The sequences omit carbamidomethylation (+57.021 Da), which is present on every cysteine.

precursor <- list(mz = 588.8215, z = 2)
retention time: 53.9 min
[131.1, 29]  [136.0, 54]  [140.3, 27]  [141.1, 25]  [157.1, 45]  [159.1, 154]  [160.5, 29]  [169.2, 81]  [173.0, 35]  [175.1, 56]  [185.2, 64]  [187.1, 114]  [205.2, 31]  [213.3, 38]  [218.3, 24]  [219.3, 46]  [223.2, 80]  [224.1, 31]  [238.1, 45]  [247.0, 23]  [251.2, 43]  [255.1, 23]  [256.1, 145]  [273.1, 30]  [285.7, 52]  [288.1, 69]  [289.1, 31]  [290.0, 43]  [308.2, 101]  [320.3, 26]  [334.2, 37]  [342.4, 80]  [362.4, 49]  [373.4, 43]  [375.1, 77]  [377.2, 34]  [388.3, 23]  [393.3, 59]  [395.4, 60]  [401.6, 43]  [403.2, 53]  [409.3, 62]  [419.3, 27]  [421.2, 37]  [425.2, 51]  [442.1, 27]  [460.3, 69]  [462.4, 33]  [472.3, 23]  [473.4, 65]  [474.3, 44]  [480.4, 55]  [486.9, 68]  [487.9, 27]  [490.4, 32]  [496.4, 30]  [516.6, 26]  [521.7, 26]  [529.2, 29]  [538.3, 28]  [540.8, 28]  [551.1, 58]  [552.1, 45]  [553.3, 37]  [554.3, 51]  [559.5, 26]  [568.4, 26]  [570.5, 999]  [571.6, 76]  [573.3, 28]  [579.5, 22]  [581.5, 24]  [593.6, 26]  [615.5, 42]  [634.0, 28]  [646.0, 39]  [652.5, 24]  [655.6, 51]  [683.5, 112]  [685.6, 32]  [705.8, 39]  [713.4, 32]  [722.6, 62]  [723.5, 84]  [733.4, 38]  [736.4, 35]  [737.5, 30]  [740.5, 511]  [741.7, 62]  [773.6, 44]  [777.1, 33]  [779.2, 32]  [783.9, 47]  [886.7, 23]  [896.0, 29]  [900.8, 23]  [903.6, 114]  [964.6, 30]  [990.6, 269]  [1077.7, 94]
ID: VSSYGLPNALR
Estimated confidence: 0.99
Could also be: n/a
Formula: C52H85N15O16
Calculated mass: 1175.6299 Da
Precursor error: -1.2 ppm
From protein: Histidinol-phosphate aminotransferase (hisC, A0AAX3WN90)
Residues: 337-347
Taxon: Methylorubrum extorquens
Order taken from the database: N8-R11
Matched peaks: 159.1 a2, 169.2 b2-H2O, 187.1 b2, 256.1 b3-H2O, 342.4 y6(2+), 409.3 a4, 419.3 b4-H2O, 473.4 y4, 570.5 y5, 571.6 y5 M+1, 683.5 y6, 723.5 y7-NH3, 740.5 y7, 741.7 y7 M+1, 903.6 y8, 990.6 y9, 1077.7 y10

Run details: The biological material was derived from Methylorubrum extorquens PA1. The peptides result from digestion with trypsin. The peptide ions were fragmented by HCD; the mass spectrometer was Orbitrap Fusion. Fragment tolerance: 0.5 m/z.